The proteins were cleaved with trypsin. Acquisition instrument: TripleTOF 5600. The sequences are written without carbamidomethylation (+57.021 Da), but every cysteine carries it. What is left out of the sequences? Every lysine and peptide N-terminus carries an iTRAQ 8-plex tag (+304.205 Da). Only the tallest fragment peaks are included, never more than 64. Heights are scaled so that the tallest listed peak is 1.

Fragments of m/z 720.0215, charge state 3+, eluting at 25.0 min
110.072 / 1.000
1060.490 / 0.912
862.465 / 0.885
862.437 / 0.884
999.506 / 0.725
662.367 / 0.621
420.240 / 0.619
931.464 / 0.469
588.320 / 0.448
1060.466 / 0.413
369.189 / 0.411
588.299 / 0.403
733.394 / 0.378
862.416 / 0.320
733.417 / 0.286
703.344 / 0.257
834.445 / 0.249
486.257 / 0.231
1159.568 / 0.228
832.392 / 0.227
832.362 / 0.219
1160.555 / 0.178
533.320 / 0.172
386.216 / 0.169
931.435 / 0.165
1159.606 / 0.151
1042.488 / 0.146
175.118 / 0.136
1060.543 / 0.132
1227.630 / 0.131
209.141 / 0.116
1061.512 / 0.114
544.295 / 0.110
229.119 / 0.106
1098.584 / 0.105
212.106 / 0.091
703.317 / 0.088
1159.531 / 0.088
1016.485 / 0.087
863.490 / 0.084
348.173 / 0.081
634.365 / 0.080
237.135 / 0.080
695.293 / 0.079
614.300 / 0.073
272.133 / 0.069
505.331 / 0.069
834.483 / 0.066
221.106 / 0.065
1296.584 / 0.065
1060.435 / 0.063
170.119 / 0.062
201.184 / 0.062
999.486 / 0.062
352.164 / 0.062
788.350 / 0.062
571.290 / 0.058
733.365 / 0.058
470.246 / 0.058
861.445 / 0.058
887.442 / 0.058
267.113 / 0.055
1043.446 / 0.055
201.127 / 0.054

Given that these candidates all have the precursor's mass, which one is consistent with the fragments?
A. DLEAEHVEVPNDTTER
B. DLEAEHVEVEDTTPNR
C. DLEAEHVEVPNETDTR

B, sequence DLEAEHVEVEDTTPNR. Counting the matched b and y ions gives 14 for A, 17 for B and 14 for C.

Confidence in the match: very high, 99%
Matched peaks:
y1 +R 175.118
y3 +PN 386.216
y5 +TT 588.320
y6 +D 703.344
y7 +E 832.392
y8 +V 931.435
y9 +E 1060.490
y10 +V 1159.568
b1 +D 420.240
b2 +L 533.320
b3 +E 662.367
b4 +A 733.394
b5 +E 862.437
b6 +H 999.506
b7 +V 1098.584
b8 +E 1227.630
b8^2 614.300
y2-NH3 272.133
y3-NH3 369.189
y5-NH3 571.290
y9-H2O 1042.488
y9-NH3 1043.446
a2 505.331
a3 634.365
internal HV-CO 209.141
internal VE 229.119
internal HV 237.135
imm(H) 110.072